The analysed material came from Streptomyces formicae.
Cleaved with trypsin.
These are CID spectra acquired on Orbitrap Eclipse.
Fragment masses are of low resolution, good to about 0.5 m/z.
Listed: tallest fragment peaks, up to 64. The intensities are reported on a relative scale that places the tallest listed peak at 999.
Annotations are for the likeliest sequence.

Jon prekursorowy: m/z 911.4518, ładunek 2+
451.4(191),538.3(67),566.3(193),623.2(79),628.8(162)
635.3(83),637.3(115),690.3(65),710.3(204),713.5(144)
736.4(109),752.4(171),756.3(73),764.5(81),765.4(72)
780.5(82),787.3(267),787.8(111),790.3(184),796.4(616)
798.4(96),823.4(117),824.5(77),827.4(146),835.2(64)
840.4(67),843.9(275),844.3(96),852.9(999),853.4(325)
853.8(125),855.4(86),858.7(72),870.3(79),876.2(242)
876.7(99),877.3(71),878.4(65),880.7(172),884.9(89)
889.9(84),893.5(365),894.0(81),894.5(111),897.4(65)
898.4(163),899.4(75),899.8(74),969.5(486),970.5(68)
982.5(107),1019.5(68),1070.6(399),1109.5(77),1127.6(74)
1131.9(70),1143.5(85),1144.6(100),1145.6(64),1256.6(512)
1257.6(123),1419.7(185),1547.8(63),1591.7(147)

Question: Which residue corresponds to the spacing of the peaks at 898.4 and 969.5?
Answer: Gap 71.1: alanine (A), residue mass 71.0.

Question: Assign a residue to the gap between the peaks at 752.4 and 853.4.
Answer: Observed difference: 101.0. Matching residue: threonine (T). Residue mass: 101.0.

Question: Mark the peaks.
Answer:
mz,ion
752.4,y7+
853.4,y8+ +T
713.5,b4+
827.4,b5+ +N
898.4,b6+ +A
969.5,b7+ +A
1070.6,b8+ +T
1127.6,b9+ +G
1419.7,b11+ +EY
1591.7,b13+ +GD
538.3,a3+
566.3,y5+ or b3+
1256.6,y12+ or b10+
899.4,b6+ iso1
970.5,b7+ iso1

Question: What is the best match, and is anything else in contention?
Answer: [+304.2071]-GFGFNAATGEYGDLV (confident)